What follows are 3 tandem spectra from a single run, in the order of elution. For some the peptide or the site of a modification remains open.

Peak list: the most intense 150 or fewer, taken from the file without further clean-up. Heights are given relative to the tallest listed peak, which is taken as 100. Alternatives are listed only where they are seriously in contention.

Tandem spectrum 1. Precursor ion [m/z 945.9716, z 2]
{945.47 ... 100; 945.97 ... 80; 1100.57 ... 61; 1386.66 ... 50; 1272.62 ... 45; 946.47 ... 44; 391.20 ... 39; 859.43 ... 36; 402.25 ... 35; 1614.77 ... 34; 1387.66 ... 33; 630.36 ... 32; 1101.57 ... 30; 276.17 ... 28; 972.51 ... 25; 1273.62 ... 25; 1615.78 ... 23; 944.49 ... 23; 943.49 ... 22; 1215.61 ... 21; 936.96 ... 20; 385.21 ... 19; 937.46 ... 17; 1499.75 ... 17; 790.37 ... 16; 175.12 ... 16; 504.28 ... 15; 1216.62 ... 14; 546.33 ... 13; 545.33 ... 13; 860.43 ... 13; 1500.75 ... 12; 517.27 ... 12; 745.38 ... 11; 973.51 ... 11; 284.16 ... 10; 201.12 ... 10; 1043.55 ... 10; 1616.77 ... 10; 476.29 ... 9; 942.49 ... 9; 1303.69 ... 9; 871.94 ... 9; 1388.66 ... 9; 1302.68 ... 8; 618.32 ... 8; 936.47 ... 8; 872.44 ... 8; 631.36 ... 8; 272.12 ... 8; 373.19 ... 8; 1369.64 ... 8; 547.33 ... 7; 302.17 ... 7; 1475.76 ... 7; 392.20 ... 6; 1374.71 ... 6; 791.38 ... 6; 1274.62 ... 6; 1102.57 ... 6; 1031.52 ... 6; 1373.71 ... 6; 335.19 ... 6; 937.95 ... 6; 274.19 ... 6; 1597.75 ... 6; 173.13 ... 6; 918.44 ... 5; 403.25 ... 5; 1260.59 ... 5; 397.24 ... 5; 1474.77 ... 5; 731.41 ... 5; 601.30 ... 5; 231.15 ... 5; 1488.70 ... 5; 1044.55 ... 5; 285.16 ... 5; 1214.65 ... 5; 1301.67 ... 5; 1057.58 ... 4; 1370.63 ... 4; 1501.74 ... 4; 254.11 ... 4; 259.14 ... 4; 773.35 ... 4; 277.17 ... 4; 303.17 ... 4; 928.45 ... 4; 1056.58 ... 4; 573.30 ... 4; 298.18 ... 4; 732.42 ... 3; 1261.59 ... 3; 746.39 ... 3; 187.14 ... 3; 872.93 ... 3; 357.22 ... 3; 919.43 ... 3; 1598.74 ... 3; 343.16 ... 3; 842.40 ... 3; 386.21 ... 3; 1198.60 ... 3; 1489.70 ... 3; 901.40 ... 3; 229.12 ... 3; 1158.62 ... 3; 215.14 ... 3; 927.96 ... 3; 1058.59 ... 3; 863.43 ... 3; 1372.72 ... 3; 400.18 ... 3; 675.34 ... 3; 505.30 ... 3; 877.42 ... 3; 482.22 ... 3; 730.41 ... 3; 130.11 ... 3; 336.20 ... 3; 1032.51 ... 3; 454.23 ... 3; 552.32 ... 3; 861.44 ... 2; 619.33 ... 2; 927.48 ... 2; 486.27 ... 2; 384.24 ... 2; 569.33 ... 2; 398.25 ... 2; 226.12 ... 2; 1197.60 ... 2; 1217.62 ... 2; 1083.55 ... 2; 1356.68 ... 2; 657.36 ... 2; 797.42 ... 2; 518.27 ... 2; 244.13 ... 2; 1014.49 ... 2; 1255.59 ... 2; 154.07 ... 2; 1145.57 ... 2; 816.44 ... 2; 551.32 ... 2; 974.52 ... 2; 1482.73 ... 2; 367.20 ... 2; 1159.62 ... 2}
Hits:
* FKDINGDGAINDLDQVR isolated at M+1	very high, 99%
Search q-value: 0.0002
What each peak is: 175.12 = y1, 201.12 = int. DI-CO, 229.12 = int. DI, 244.13 = int. KD, 259.14 = b2-NH3, 274.19 = y2, 276.17 = b2, 277.17 = b2+i, 343.16 = int. DIN, 357.22 = int. KDI, 373.19 = b3-H2O, 384.24 = y3-H2O, 391.20 = b3, 392.20 = b3+i, 400.18 = int. DING, 402.25 = y3, 403.25 = y3+i, 476.29 = a4, 486.27 = b4-H2O, 504.28 = b4, 517.27 = y4, 518.27 = y4+i, 601.30 = b5-NH3, 618.32 = b5, 619.33 = b5+i, 630.36 = y5, 631.36 = y5+i, 675.34 = b6, 745.38 = y6, 746.39 = y6+i, 773.35 = b7-NH3, 790.37 = b7, 791.38 = b7+i, 842.40 = y7-NH3, 859.43 = y7, 860.43 = y7+i, 861.44 = y7+2i, 863.43 = y16-NH3²⁺, 871.94 = y16²⁺, 872.44 = y16²⁺+i, 918.44 = b9, 936.47 = p-H2O²⁺, 936.96 = p-NH3²⁺, 937.46 = p-NH3²⁺+i, 945.47 = p²⁺, 945.97 = p²⁺+i, 946.47 = p²⁺+2i, 972.51 = y8, 973.51 = y8+i, 974.52 = y8+2i, 1014.49 = b10-NH3, 1031.52 = b10, 1043.55 = y9, 1044.55 = y9+i, 1083.55 = y10-NH3, 1100.57 = y10, 1101.57 = y10+i, 1102.57 = y10+2i, 1255.59 = y12-NH3, 1260.59 = b12, 1261.59 = b12+i, 1272.62 = y12, 1273.62 = y12+i, 1274.62 = y12+2i, 1369.64 = y13-NH3, 1370.63 = y13-NH3+i, 1386.66 = y13, 1387.66 = y13+i, 1388.66 = y13+2i, 1488.70 = b14, 1489.70 = b14+i, 1499.75 = y14, 1500.75 = y14+i, 1501.74 = y14+2i, 1597.75 = y15-NH3, 1598.74 = y15-NH3+i, 1614.77 = y15, 1615.78 = y15+i, 1616.77 = y15+2i

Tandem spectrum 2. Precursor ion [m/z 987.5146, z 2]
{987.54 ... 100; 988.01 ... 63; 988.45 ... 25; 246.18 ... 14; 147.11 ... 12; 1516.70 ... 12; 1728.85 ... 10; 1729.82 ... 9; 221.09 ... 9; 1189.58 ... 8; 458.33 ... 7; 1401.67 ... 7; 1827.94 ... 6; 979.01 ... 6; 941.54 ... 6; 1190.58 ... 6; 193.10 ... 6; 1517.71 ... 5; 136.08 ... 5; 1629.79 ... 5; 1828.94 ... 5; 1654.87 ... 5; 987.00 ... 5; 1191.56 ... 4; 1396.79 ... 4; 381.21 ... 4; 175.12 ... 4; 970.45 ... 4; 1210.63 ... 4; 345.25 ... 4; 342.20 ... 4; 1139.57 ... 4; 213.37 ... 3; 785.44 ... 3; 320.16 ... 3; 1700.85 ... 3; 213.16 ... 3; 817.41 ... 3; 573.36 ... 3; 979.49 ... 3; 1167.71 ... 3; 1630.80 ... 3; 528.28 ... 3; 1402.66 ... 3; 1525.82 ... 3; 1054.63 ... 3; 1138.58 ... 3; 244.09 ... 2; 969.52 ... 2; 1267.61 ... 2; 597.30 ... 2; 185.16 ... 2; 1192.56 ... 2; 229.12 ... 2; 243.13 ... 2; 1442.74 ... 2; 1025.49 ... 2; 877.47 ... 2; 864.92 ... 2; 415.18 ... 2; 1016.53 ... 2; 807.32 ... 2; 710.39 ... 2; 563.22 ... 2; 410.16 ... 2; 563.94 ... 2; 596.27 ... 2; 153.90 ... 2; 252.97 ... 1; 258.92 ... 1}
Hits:
* GYVEENDIVR[Methyl]PDDLVVK	low, 55%
What each peak is: 136.08 = immonium Y, 147.11 = y1, 185.16 = int. IV-CO, 193.10 = a2, 213.16 = int. IV, 221.09 = b2, 229.12 = int. VE, 244.09 = int. EN, 246.18 = y2, 320.16 = b3, 345.25 = y3, 458.33 = y4, 573.36 = y5, 785.44 = y7, 807.32 = b7, 864.92 = b15²⁺, 877.47 = y15²⁺, 979.01 = p-NH3²⁺, 1054.63 = y9, 1167.71 = y10, 1189.58 = b10, 1190.58 = b10+i, 1396.79 = y12, 1401.67 = b12, 1516.70 = b13, 1517.71 = b13+i, 1525.82 = y13, 1629.79 = b14, 1630.80 = b14+i, 1654.87 = y14, 1700.85 = a15, 1728.85 = b15, 1827.94 = b16, 1828.94 = b16+i

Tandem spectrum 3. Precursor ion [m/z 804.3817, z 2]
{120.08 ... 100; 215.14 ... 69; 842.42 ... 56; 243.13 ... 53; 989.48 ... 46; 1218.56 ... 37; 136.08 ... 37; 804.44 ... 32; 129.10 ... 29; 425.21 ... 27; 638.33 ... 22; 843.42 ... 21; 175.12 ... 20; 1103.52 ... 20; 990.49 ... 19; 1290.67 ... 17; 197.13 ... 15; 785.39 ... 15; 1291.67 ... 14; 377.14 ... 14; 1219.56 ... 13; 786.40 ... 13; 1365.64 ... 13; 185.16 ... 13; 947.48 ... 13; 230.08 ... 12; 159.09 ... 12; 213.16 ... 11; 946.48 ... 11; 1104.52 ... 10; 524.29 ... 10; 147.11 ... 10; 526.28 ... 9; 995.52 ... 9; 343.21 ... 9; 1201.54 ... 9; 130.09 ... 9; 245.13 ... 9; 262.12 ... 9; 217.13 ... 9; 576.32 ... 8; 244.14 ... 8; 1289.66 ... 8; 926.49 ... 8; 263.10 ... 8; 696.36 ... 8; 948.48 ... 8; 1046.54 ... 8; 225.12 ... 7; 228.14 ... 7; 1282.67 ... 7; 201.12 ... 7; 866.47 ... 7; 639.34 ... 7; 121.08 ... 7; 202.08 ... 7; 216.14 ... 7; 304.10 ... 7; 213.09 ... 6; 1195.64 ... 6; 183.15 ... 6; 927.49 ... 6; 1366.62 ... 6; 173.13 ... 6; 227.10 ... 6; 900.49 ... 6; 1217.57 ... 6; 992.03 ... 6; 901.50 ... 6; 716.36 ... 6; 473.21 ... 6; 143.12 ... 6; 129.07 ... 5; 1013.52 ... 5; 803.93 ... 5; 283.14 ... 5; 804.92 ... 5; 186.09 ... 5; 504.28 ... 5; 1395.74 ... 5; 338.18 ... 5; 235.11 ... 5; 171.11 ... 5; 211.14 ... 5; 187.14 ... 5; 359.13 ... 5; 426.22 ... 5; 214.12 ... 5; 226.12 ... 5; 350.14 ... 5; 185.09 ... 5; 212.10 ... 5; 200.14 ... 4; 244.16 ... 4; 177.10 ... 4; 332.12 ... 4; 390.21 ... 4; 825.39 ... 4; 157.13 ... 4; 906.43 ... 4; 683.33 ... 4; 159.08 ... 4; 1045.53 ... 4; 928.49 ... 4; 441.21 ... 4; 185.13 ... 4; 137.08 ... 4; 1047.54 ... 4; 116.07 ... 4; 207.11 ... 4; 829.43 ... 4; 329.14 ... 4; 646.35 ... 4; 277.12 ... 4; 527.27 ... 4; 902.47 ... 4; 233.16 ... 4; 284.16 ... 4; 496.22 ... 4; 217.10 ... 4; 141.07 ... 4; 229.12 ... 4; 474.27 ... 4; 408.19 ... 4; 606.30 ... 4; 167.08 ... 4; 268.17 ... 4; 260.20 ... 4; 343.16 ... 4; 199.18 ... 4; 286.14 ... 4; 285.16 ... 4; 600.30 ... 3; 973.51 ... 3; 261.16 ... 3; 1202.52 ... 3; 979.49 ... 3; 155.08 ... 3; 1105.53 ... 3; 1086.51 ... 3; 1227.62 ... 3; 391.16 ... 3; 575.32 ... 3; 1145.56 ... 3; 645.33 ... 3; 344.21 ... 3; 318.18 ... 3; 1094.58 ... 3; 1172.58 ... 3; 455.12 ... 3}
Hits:
* ELFN[Deamidated]NFGFNVSYR	very high, 98%
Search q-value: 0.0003
What each peak is: 120.08 = immonium F, 121.08 = immonium F+i, 136.08 = immonium Y, 137.08 = immonium Y+i, 175.12 = y1, 202.08 = int. N[Deamidated]N-CO, 214.12 = int. NV, 215.14 = a2, 216.14 = a2+i, 225.12 = b2-H2O, 230.08 = int. N[Deamidated]N, 233.16 = int. LF-CO, 235.11 = int. FN[Deamidated]-CO, 243.13 = b2, 244.14 = b2+i, 261.16 = int. LF, 262.12 = int. NF, 263.10 = int. FN[Deamidated], 338.18 = y2, 377.14 = int. FN[Deamidated]N, 408.19 = y3-NH3, 425.21 = y3, 426.22 = y3+i, 524.29 = y4, 638.33 = y5, 785.39 = y6, 786.40 = y6+i, 825.39 = y7-NH3, 842.42 = y7, 843.42 = y7+i, 989.48 = y8, 990.49 = y8+i, 1086.51 = y9-NH3, 1103.52 = y9, 1104.52 = y9+i, 1105.53 = y9+2i, 1201.54 = y10-NH3, 1218.56 = y10, 1219.56 = y10+i, 1365.64 = y11

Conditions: The sample comes from Maribacter sp. MAR_2009_72. Proteins were digested with trypsin. MS2 spectra: HCD, acquired on Q Exactive HF.